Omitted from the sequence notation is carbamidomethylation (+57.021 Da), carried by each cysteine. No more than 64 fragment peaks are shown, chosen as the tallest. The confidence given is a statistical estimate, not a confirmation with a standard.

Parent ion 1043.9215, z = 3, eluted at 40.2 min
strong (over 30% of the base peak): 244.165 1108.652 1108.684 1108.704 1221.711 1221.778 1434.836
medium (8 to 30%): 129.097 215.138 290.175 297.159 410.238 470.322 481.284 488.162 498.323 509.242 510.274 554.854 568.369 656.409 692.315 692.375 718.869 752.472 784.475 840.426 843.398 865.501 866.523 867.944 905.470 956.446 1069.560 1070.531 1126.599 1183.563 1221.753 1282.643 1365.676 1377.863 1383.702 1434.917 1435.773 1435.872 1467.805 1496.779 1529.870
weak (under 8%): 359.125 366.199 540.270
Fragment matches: 244.165 y2+ +PK, 470.322 y4+ +LL, 656.409 y6+ +SV, 784.475 y7+ +Q, 1108.684 y10+ +PNI, 554.854 y10++, 1221.753 y11+ +L, 1377.863 y13+ +GV, 1434.836 y14+ +G, 359.125 b3+ +NDE, 488.162 b4+ +E, 843.398 b7+ +LNK, 956.446 b8+ +L, 1069.560 b9+ +L, 1126.599 b10+ +G, 1183.563 b11+ +G, 1282.643 b12+ +V, 1383.702 b13+ +T, 692.375 b13++, 1496.779 b14+ +I, 905.470 b18++, 865.501 y17-NH3++, 1365.676 b13-H2O+, 867.944 b17-H2O++, 215.138 int. TI, 540.270 int. PNIQS
Rank 1: NDEELNKLLGGVTIAQGGVLPNIQSVLLPK (prob. 99%)
Molecular formula: C139H237N37O44
Monoisotopic mass: 3128.7445 Da
Error: -0.6 ppm
Bonds covered: 19 of 29
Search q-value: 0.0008
From protein: Core histone H2A/H2B/H3/H4 (X801_09397, A0A1S8WK38)

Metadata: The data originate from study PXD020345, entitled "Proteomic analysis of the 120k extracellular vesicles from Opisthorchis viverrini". The biological source of the sample is Opisthorchis viverrini. The study characterises the proteome of purified 120k extracellular vesicles secreted by adult Opisthorchis viverrini liver flukes. The vesicles were split by sequential extraction into surface peptides released by trypsin shaving, intravesicular cargo proteins and membrane proteins. Cargo and membrane proteins were each run on a gel and cut into five slices. Experimental condition: material: 120k extracellular vesicles from adult worm excretory/secretory products; medium: RPMI 1640 with 1% glucose; extract: intravesicular cargo proteins (sonication release); fraction: gel slice 5. Protease used: trypsin. Instrument for these spectra: TripleTOF 6600.